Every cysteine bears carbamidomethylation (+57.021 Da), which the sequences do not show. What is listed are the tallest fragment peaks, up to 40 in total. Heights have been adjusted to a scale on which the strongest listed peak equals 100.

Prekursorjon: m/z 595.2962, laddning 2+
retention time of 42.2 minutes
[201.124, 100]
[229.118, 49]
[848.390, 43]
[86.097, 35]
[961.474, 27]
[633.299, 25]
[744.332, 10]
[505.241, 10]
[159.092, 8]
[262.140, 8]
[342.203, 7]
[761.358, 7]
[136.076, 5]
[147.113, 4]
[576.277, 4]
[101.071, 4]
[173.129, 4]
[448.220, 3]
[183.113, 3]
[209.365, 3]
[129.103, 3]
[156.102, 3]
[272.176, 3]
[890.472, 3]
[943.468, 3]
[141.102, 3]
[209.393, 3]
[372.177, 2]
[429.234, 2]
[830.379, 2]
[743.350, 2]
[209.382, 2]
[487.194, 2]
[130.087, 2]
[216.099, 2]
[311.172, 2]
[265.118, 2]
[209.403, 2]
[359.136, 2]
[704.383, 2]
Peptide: DILSQGAGWDK - 0.99
Mods: none
Chemical formula: C52H80N14O18
Matched intensity: 90%
Organism: Synechocystis sp.
Neutral mass: 1188.578 Da
Peak labels:
ion	m/z
y1	147.113
y2	262.140
y3	448.220
y4	505.241
y5	576.277
y6	633.299
y7	761.358
y8	848.390
y9	961.474
b2	229.118
b3	342.203
b4	429.234
y1-H2O	129.103
y1-NH3	130.087
y7-H2O	743.350
y7-NH3	744.332
y7-H2O 2+	372.177
y8-H2O	830.379
y9-H2O	943.468
a2	201.124
int(SQ)	216.099
int(GWD)	359.136
immonium L/I	86.097
immonium Q	101.071
immonium W	159.092

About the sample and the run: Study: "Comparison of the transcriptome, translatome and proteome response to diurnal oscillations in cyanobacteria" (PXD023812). Sampled organism(s): Synechocystis sp. PCC 6803 substr. GT-I. Sample conditions: strain: PCC 6803 substrain GT-I; material: cells; medium: BG-11; setting: turbidostat photobioreactor, artificial day-night light regime, 7% CO2. The protease here was trypsin. Spectra from Q Exactive HF, fragmentation method HCD.